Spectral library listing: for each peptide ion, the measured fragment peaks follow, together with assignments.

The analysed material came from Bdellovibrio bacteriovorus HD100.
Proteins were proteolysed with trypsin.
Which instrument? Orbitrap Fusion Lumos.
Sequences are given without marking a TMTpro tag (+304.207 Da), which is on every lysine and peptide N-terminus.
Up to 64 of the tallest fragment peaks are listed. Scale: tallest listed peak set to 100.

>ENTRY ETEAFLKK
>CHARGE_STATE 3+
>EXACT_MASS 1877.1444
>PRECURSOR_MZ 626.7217
      m/e   rel_int Annotation
  226.815        19
  226.831        11
  230.170        17
  232.177         2
  233.180        10
  305.214        13 whole tag
  388.288         6
  406.262         4       a1+
  434.256        17       b1+
  442.273         2
  442.314         4      y2++
  451.319        22       y1+
  477.018         2
  498.857         4      y3++
  535.303         6       b2+
  560.836         2
  572.389         7      y4++
  607.910         7      y5++
  636.352         3       a3+
  664.348        11       b3+
  672.431         5      y6++
  691.878         3
  714.423        11      b7++
  722.487         7
  722.954        14      y7++
  723.429         5
  726.496         7
  735.384        17       b4+
  787.475         8
  823.490        10
  859.010        97
  861.015       100
  882.453        20       b5+
  982.635         3
  986.647         4
  995.535        14       b6+
  996.707         4       y3+
 1012.566         3
 1053.681         2
 1057.686         4
 1113.575         3
 1143.773         5       y4+
 1214.810         3       y5+
 1266.702         4
 1270.713         6
 1272.717         4
 1283.755         3
 1287.773         3
 1288.747         2
 1334.733         2
 1394.741         3
 1406.760         2
 1412.803         3
 1467.829         2
 1475.857         2
 1484.841         5
 1491.868         5
 1494.854         2
 1538.850         7
 1555.877        43
 1559.881        13
 1563.897        47
 1567.907        17
 1569.912         9
Estimated probability: 99%

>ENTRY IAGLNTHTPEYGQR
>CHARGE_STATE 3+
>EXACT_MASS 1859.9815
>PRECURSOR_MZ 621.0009
      m/e   rel_int Annotation
  110.071        39     Imm-H
  211.119         4 internal TH-CO
  226.812         4
  226.828         7
  227.103         3 internal PE
  230.169        11
  233.180         7
  239.113         9 internal TH
  305.213        10 whole tag
  326.147         3
  340.161         2 internal THT
  360.200         4       y3+
  375.183         2      y6++
  388.288         2
  390.166         2 internal PEY
  390.303        13       a1+
  418.297        35       b1+
  437.767         5
  451.319        19
  483.790         6
  484.286         6
  485.230        10  y8-H2O++
  489.334        10       b2+
  492.301         9
  506.297         6      b7++
  523.261        21       y4+
  533.818         8
  534.809         5
  546.355        31       b3+
  550.387         5
  556.821         8      b8++
  604.361        10
  614.996         9 prec-H2O+++
  615.330        18 prec-NH3+++
  637.419        10
  659.439        27       b4+
  691.394         8
  713.846         3
  732.330         8   y6-NH3+
  749.356       100       y6+
  766.464         3
  773.482        30       b5+
  790.459         9
  806.376        11
  823.483        15
  830.525         4
  846.537         6       a6+
  850.402        35       y7+
  856.520        11   b6-H2O+
  874.530        25       b6+
  936.573         4
  937.581         5
  969.454         5   y8-H2O+
  987.461        11       y8+
 1011.611         6
 1079.640        26
 1080.643        49
 1083.654        25
 1084.661        40
 1086.670        28
 1202.569         3
 1203.566         4
 1373.671         3
 1443.692         4      y13+
Estimated probability: 99%